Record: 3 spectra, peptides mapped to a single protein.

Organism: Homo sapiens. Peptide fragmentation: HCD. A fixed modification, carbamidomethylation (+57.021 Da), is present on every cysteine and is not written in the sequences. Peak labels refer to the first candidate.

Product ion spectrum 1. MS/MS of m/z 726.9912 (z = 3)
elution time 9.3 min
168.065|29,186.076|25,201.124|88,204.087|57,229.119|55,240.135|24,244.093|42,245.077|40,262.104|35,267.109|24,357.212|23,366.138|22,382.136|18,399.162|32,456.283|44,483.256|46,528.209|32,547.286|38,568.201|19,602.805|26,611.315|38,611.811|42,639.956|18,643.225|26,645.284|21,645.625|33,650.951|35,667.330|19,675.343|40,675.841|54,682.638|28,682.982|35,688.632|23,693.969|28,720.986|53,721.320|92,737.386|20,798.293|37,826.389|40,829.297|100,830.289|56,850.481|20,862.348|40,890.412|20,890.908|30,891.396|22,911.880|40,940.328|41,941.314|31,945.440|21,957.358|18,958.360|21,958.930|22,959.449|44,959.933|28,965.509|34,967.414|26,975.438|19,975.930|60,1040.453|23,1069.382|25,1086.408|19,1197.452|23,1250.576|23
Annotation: 262.104 = y2 | 399.162 = y3 | 528.209 = y4 | 643.225 = y5 | 829.297 = y7 | 957.358 = y8 | 1086.408 = y9 | 798.293 = y13++ | 862.348 = y14++ | 911.880 = y15++ | 975.930 = y16++ | 650.951 = y16+++ | 1040.453 = y17++ | 693.969 = y17+++ | 229.119 = b2 | 357.212 = b3 | 456.283 = b4 | 850.481 = b7 | 965.509 = b8 | 483.256 = b8++ | 547.286 = b9++ | 611.811 = b10++ | 675.841 = b11++ | 826.389 = b14++ | 890.908 = b15++ | 959.449 = b16++ | 244.093 = y2-H2O | 245.077 = y2-NH3 | 382.136 = y3-NH3 | 940.328 = y8-NH3 | 1069.382 = y9-NH3 | 1197.452 = y10-NH3 | 967.414 = y16-NH3++ | 602.805 = b10-H2O++ | 667.330 = b11-NH3++ | 201.124 = a2 | 720.986 = prec-H2O+++ | 721.320 = prec-NH3+++ | 267.109 = HE internal | 958.360 = y8 iso1
Proposed sequence: VEKVKHEDQQ[Deamidated]QGEDEHQD (confidence 90%) or VEKVKHEDQQQ[Deamidated]GEDEHQD (confidence 5%)

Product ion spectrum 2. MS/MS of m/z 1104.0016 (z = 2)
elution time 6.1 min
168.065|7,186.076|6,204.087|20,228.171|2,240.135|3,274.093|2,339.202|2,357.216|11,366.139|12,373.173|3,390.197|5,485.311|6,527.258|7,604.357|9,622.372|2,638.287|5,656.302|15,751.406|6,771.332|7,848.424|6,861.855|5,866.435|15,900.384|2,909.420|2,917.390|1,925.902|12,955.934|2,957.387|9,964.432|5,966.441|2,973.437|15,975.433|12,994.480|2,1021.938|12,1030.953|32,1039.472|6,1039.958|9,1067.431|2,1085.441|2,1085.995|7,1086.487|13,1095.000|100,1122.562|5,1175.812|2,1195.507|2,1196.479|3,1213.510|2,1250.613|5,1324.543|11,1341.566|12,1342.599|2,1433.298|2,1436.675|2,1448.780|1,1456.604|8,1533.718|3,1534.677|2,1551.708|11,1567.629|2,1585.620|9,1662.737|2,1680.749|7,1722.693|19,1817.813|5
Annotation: 390.197 = y3 | 527.258 = y4 | 656.302 = y5 | 771.332 = y6 | 900.384 = y7 | 957.387 = y8 | 1085.441 = y9 | 1213.510 = y10 | 1341.566 = y11 | 1456.604 = y12 | 1585.620 = y13 | 1722.693 = y14 | 861.855 = y14++ | 925.902 = y15++ | 975.433 = y16++ | 1039.472 = y17++ | 357.216 = b3 | 485.311 = b4 | 622.372 = b5 | 751.406 = b6 | 866.435 = b7 | 994.480 = b8 | 1122.562 = b9 | 1250.613 = b10 | 1436.675 = b12 | 1551.708 = b13 | 1680.749 = b14 | 1817.813 = b15 | 909.420 = b15++ | 973.437 = b16++ | 1030.953 = b17++ | 373.173 = y3-NH3 | 638.287 = y5-H2O | 1067.431 = y9-H2O | 1195.507 = y10-H2O | 1196.479 = y10-NH3 | 1324.543 = y11-NH3 | 1567.629 = y13-H2O | 917.390 = y15-NH3++ | 966.441 = y16-H2O++ | 240.135 = b2-H2O | 339.202 = b3-H2O | 604.357 = b5-H2O | 848.424 = b7-H2O | 1533.718 = b13-H2O | 1534.677 = b13-NH3 | 1662.737 = b14-H2O | 964.432 = b16-H2O++ | 1021.938 = b17-H2O++ | 1095.000 = prec-H2O++ | 228.171 = KV internal
Proposed sequence: EKVKHEDQQQGEDEHQDK (confidence 99%)

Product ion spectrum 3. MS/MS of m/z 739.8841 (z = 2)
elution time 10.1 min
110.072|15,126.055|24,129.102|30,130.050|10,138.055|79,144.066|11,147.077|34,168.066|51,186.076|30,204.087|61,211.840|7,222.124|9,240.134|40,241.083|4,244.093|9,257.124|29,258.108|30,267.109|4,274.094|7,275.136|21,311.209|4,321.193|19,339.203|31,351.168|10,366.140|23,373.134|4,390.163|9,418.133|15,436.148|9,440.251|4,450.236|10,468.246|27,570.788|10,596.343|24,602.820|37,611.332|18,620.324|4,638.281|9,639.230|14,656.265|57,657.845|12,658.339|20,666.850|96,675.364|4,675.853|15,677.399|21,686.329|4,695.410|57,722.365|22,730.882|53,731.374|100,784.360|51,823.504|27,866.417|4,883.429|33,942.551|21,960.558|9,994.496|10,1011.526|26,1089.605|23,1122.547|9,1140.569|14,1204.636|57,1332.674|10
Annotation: 147.077 = y1 | 275.136 = y2 | 390.163 = y3 | 656.265 = y5 | 784.360 = y6 | 883.429 = y7 | 1011.526 = y8 | 1140.569 = y9 | 570.788 = y9++ | 620.324 = y10++ | 240.134 = b2 | 339.203 = b3 | 468.246 = b4 | 596.343 = b5 | 695.410 = b6 | 823.504 = b7 | 960.558 = b8 | 1089.605 = b9 | 1204.636 = b10 | 602.820 = b10++ | 666.850 = b11++ | 130.050 = y1-NH3 | 257.124 = y2-H2O | 258.108 = y2-NH3 | 373.134 = y3-NH3 | 994.496 = y8-NH3 | 1122.547 = y9-H2O | 675.364 = y11-H2O++ | 675.853 = y11-NH3++ | 222.124 = b2-H2O | 321.193 = b3-H2O | 450.236 = b4-H2O | 677.399 = b6-H2O | 942.551 = b8-H2O | 657.845 = b11-H2O++ | 658.339 = b11-NH3++ | 311.209 = a3 | 440.251 = a4 | 730.882 = prec-H2O++ | 731.374 = prec-NH3++ | 244.093 = DQ internal | 267.109 = HE internal | 110.072 = imm. H
Proposed sequence: [Gln->pyro-Glu]-QKVEKVKHEDQQ (confidence 99%)

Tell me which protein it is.
Beta-casein (CSN2, P05814).

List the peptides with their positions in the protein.
QKVEKVKHEDQQ (34-45), VEKVKHEDQQQGEDEHQD (36-53), EKVKHEDQQQGEDEHQDK (37-54).

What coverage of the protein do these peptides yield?
Of 226 residues, they cover 21 (9%).